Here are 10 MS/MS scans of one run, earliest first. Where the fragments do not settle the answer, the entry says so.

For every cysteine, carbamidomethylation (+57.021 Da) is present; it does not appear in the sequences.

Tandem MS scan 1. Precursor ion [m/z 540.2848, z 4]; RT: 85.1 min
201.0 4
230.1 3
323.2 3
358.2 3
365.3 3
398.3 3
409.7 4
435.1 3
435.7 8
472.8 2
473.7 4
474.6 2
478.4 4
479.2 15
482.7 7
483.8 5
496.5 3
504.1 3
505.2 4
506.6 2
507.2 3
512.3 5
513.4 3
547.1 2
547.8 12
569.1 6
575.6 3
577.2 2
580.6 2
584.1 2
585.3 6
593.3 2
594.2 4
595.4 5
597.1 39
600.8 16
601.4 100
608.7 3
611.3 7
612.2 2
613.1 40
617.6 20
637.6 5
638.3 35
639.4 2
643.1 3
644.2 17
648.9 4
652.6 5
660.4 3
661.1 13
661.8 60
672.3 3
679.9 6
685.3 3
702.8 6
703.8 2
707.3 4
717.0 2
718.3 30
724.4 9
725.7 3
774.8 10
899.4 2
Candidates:
1. DNQPGVLIQVFEGERAR[Deamidated]TK	40%
2. DNQPGVLIQVFEGER[Deamidated]ARTK	30%
3. DNQPGVLIQ[Deamidated]VFEGERARTK	20%
The site of the modification is ambiguous.
Peaks accounted for (top candidate): y16+++ (601.4) | y10++ (597.1) | y12++ (718.3) | y12+++ (479.2) | y11++ (661.1) | y9++ (547.8) | y13++ (774.8) | b7 (724.4) | b6 (611.3) | b5 (512.3) | b3 (358.2) | b6 isotope (612.2) | b6-H2O (593.3)

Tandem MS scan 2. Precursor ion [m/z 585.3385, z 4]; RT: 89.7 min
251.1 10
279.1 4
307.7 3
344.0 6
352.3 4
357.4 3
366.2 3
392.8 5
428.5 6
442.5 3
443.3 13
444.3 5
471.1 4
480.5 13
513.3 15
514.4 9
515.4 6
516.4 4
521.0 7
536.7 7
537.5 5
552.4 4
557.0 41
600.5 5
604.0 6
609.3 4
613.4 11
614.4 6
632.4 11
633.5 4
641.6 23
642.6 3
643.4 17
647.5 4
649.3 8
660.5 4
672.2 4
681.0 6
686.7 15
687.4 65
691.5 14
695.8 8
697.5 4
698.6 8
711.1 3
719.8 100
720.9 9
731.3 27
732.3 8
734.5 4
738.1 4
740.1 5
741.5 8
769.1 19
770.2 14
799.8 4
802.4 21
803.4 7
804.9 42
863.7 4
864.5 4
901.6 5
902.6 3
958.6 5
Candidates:
1. DMRQTVAVGVIKAVEKVAPGAAK	99%
Chemical formula: C102H180N30O30S; Backbone bonds with an ion: 10 of 22; Termini: one end was not made by the enzyme
Peaks accounted for: y15++ (719.8) | y17++ (804.9) | b6 (731.3) | y13++ (641.6) | b7 (802.4) | y16++ (769.1) | b4-H2O or y16+++ (513.3) | y5 (443.3) | b5 or y13-H2O++ (632.4) | y7 (613.4) | y6 (514.4) | y8 (741.5) | b6 isotope (732.3) | b7 isotope (803.4) | y11++ (521.0) | b8 (901.6) | y5 isotope (444.3) | b9 (958.6) | b16++ (863.7) | b8 isotope (902.6)

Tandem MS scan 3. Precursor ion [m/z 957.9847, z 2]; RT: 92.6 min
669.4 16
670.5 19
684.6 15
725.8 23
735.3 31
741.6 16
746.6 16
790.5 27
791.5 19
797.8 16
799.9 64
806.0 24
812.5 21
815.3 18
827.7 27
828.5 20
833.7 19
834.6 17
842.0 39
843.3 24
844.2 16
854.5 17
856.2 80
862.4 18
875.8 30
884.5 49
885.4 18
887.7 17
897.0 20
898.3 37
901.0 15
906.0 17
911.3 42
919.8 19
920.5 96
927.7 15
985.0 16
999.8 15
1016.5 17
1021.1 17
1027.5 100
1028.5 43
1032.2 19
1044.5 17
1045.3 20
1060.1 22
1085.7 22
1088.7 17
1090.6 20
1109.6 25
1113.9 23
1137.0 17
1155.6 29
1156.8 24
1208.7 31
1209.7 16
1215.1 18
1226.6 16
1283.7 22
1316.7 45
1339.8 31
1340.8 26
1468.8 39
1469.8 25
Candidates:
1. DIAQGLHYEKALEELGAG selected as M+1	99%
Chemical formula: C84H132N22O29; Backbone bonds with an ion: 10 of 17; Protein match: S-adenosylmethionine synthase (sam1, O60198); Position in protein: 103-120
Peaks accounted for: b9 (1027.5) | b15++ (856.2) | b16++ (884.5) | y12 (1316.7) | b9 isotope (1028.5) | b13 (1468.8) | b8 (898.3) | b11-H2O (1208.7) | b7 (735.3) | b12 (1339.8) | b10 (1155.6) | b12 isotope (1340.8) | b13 isotope (1469.8) | y10 (1016.5) | b11 (1226.6) | b11-H2O isotope (1209.7)

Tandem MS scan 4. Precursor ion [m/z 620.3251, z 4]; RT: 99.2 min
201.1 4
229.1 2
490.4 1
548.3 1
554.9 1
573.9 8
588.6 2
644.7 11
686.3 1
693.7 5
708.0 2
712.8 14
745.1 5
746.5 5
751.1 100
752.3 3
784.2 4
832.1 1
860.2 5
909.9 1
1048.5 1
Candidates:
1. DIDGFLVGGASLKPEFHNIVNVH	90%
Chemical formula: C113H172N30O33; Backbone bonds with an ion: 5 of 22; Protein match: Triosephosphate isomerase (tpi1, P07669); Position in protein: 225-247; Termini: one end was not made by the enzyme
Peaks accounted for: y20+++ (712.8) | y18+++ (644.7) | y16++ (860.2) | y19+++ (693.7) | b2 (229.1) | b5 (548.3)

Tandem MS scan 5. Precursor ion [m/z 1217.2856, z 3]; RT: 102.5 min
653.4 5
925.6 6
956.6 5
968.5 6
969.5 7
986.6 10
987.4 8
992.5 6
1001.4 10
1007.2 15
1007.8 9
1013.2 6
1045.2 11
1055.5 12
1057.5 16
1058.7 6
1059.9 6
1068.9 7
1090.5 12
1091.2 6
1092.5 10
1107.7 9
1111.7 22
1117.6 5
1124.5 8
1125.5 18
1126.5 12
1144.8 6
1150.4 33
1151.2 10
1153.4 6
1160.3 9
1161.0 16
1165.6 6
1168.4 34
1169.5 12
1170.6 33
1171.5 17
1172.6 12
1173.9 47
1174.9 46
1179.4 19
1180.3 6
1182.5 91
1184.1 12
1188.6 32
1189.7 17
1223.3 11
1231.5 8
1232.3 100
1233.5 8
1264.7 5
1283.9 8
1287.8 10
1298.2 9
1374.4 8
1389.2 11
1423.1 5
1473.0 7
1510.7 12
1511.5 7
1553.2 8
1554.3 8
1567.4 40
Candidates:
1. DSRGNPTVEVDLTTETGIHRAIVPSGASTGIWEAL	90%
Chemical formula: C157H253N45O55; Backbone bonds with an ion: 10 of 34; Protein match: Enolase 1-1 (eno101, P40370); Position in protein: 13-47; Termini: one end was not made by the enzyme
Peaks accounted for: b22++ (1182.5) | b34+++ (1173.9) | y33+++ or b33+++ (1150.4) | b11 (1170.6) | y12 (1188.6) | y12 isotope (1189.7) | b11 isotope (1171.5) | y23++ (1184.1) | b10 (1055.5) | b30++ (1510.7) | b20++ (1090.5) | b31+++ (1045.2) | y13 (1287.8) | y10-H2O (986.6) | y25++ (1298.2) | b9 (956.6)

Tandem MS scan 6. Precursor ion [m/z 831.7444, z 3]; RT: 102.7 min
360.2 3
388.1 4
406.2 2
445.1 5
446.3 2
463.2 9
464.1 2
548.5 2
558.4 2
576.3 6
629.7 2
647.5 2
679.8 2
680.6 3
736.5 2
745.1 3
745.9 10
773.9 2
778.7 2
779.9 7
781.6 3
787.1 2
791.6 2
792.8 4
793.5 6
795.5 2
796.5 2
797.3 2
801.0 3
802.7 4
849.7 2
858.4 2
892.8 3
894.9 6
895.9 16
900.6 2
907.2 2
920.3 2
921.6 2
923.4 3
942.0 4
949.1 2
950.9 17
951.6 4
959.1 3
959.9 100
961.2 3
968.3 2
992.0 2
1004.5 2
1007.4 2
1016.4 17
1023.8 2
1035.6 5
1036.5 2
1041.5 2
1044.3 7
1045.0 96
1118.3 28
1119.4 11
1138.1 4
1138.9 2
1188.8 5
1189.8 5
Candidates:
1. [Acetyl]-DTFGIEEGLMTTVHATTATQKTV	75%
Peaks accounted for: y18++ or b18++ (959.9) | y20++ (1045.0) | y21++ (1118.3) | y19++ (1016.4) | y14++ or y21+++ (745.9) | b4 (463.2) | y17++ (894.9) | b4-H2O (445.1) | b22++ (1188.8) | b3-H2O (388.1) | b21++ (1138.1) | y13++ (679.8) | b3 (406.2) | b4 isotope (464.1) | b4-H2O isotope (446.3)

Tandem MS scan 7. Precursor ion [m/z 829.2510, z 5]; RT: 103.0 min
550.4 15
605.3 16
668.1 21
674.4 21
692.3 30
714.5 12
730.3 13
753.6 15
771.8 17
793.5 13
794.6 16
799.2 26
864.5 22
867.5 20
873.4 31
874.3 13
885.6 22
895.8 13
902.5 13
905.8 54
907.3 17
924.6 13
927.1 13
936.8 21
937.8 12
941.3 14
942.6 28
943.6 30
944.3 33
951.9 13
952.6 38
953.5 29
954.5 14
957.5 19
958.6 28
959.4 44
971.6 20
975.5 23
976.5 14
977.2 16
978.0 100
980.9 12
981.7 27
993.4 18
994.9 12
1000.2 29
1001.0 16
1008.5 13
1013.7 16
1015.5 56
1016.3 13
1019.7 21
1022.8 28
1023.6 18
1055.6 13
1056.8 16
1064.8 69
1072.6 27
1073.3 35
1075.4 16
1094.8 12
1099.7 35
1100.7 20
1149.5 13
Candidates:
1. DRGYISPYFITDVKSQKVEFENPLILLSEKKVSAVQ selected as M+1	85%
Chemical formula: C190H302N46O57; Backbone bonds with an ion: 9 of 35; Protein match: Heat shock protein 60, mitochondrial (hsp60, Q09864); Position in protein: 227-262
Peaks accounted for: b23+++ (905.8) | b8 (952.6) | b9 (1099.7) | b22+++ (873.4) | b6 (692.3) | b8 isotope (953.5) | b17++ (1000.2) | y18++ (1022.8) | y9 (975.5) | b6-H2O (674.4) | b9 isotope (1100.7) | b5 (605.3) | b9++ (550.4) | y9 isotope (976.5)

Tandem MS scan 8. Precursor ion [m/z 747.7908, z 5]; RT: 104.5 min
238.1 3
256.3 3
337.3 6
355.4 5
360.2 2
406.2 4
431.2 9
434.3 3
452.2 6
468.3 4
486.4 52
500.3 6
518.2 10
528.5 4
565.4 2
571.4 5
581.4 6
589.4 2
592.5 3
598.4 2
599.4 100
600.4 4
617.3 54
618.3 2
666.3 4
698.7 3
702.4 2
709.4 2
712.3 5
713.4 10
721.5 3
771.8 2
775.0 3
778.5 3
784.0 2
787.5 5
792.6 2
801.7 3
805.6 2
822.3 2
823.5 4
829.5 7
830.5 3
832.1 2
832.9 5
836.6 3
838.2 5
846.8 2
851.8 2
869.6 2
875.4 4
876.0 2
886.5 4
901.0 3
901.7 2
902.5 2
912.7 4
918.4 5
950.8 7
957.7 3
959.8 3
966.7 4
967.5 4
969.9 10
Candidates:
1. DRKSGEGVGPQEYTGIKMEVLEFPEAARKALQSI selected as M+1	90%
Chemical formula: C163H265N45O53S; Backbone bonds with an ion: 1 of 33; Protein match: Putative leucine--tRNA ligase, cytoplasmic (lrs1, Q10490); Position in protein: 274-307
Peaks accounted for: b7-NH3 (713.4) | b8 (829.5) | b8 isotope (830.5)

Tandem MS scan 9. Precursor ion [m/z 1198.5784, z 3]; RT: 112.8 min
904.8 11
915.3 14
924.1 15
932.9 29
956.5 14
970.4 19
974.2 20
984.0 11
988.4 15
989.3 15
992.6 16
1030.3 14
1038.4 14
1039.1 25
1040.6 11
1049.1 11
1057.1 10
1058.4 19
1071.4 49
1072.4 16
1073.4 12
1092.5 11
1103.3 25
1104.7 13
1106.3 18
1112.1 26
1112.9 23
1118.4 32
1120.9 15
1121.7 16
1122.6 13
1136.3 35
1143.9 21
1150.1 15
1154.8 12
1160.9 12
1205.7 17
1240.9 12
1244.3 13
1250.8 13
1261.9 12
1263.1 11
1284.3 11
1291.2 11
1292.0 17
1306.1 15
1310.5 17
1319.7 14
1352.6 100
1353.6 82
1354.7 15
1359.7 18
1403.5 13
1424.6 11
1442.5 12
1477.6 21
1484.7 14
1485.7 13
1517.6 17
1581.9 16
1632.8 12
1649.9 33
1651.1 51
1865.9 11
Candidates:
1. DSTSFSFTHPSGLLSATQFTQPALTLM[Oxidation]EKSAFE selected as M+1	90%
Chemical formula: C160H242N38O54S; Backbone bonds with an ion: 9 of 32; Protein match: Fatty acid synthase subunit beta (fas1, Q9UUG0); Position in protein: 1778-1810
Peaks accounted for: y12 (1352.6) | y12 isotope (1353.6) | y9 (1071.4) | b31++ (1649.9) | b18++ (932.9) | b21-H2O++ (1112.1) | b14 (1477.6) | y8 (970.4) | y19++ (1058.4) | y24++ (1292.0) | y9 isotope (1072.4) | b21++ (1120.9) | y27++ (1484.7) | b20++ (1057.1)

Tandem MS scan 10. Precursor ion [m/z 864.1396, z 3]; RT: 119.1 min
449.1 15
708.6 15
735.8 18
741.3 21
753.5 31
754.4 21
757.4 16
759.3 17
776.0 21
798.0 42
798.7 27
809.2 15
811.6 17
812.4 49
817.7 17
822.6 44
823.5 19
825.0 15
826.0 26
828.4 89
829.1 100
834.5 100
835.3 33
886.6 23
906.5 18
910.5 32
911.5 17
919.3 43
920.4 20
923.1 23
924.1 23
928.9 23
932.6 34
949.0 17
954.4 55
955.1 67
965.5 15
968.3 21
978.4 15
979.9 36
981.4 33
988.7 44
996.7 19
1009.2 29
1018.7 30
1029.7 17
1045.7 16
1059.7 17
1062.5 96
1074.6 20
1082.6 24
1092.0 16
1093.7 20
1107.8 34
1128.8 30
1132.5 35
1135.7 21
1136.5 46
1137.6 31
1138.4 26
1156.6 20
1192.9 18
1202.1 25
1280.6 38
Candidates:
1. [Acetyl]-DYFSKALENPARPFLAILGGAKVA	85%
Chemical formula: C121H188N30O33; Backbone bonds with an ion: 12 of 23; Protein match: Phosphoglycerate kinase (pgk1, O60101); Position in protein: 192-215
Peaks accounted for: b23+++ (834.5) | y21++ (1062.5) | y19++ (954.4) | b17++ (988.7) | y18++ (919.3) | y16++ (798.0) | y20++ (1018.7) | b22++ (1202.1) | b16-H2O++ (923.1) | y22++ (1135.7) | y15++ (741.3) | y12 (1156.6) | b8 (996.7) | b22-H2O++ (1192.9) | y11 (1059.7) | b8-H2O (978.4)

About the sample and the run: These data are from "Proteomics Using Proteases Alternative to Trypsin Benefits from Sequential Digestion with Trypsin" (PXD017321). Sample organism: Schizosaccharomyces pombe OY26. Experimental condition: strain: oy26; material: whole cell lysate; extract: in-gel digest with AspN. Digestion of the proteins employed Asp-N. Tandem mass spectra were obtained on LTQ Orbitrap Elite by means of CID fragmentation. Fragment tolerance: 0.5 m/z.